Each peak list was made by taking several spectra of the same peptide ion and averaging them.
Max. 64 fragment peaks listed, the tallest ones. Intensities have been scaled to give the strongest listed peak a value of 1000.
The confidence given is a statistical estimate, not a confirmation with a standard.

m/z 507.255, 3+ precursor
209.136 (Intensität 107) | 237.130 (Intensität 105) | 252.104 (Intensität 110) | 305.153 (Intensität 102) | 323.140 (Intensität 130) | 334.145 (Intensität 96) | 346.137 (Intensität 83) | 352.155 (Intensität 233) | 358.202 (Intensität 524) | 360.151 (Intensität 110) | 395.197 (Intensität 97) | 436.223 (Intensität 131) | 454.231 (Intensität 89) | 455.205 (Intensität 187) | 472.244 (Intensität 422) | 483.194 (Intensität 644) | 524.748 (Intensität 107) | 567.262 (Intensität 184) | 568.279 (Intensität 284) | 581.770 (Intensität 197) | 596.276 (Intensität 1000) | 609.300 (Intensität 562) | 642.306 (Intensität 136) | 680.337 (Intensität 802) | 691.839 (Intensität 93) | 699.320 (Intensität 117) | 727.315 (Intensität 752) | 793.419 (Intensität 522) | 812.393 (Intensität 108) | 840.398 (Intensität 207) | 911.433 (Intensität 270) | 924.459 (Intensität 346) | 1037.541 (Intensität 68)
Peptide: HVDMIMLAHNPGGK (confidence 99%)
PTMs: none
Chemical formula: C65H106N20O18S2
Explained intensity: 96%
Backbone bonds with an ion: 10 of 13
Stretches of unproven order: P11-K14
Fragment assignments: 209.14 is a2, 237.13 is b2, 252.10 is internal-HN, 305.15 is y6++, 323.14 is internal-AHN, 334.15 is b3-H2O, 346.14 is internal-VDM, 352.16 is b3, 358.20 is y4, 360.15 is internal-DMI, 436.22 is internal-LAHN, 455.21 is a4, 472.24 is y5, 483.19 is b4, 524.75 is b9++, 568.28 is a5, 581.77 is b10++, 596.28 is b5, 609.30 is y6, 642.31 is y12++, 680.34 is y7, 691.84 is y13++, 699.32 is a6, 727.32 is b6, 793.42 is y8, 812.39 is a7, 840.40 is b7, 911.43 is b8, 924.46 is y9, 1037.54 is y10

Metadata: Sample organism: Zea mays. Fragmentation was done with CID.